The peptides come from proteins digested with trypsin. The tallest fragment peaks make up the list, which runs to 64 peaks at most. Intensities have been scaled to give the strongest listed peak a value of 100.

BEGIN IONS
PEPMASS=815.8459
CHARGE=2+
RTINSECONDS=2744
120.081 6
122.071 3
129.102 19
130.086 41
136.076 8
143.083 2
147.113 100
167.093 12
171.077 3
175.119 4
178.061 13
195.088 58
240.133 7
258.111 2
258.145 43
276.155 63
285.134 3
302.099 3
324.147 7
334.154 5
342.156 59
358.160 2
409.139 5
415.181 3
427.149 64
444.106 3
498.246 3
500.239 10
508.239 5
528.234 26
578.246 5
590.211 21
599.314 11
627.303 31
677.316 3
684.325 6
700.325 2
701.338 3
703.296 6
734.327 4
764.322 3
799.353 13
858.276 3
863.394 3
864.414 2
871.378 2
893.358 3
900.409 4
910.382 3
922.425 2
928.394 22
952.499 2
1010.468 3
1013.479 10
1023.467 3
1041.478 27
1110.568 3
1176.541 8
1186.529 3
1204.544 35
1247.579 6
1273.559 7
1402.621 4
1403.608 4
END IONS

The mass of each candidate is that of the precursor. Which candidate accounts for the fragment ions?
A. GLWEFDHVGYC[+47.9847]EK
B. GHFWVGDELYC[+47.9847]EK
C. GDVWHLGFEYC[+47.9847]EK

Answer: B (GHFWVGDELYC[+47.9847]EK).

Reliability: 0.90
Annotation: imm(F) (120.081) | y1-H2O (129.102) | y1-NH3 (130.086) | imm(Y) (136.076) | y1 (147.113) | a2 (167.093) | b2 (195.088) | y2-H2O (258.145) | y2 (276.155) | internal HF (285.134) | internal GDE (302.099) | b3-H2O (324.147) | internal FW (334.154) | b3 (342.156) | internal DEL (358.160) | y3-H2O (409.139) | internal GDEL (415.181) | y3 (427.149) | internal YC[+47.9847]E (444.106) | a4 (500.239) | b4 (528.234) | y4 (590.211) | b5 (627.303) | b6 (684.325) | y5 (703.296) | b7 (799.353) | b8-H2O (910.382) | b8 (928.394) | a9 (1013.479) | b9-H2O (1023.467) | b9 (1041.478) | a10 (1176.541) | b10-H2O (1186.529) | b10 (1204.544)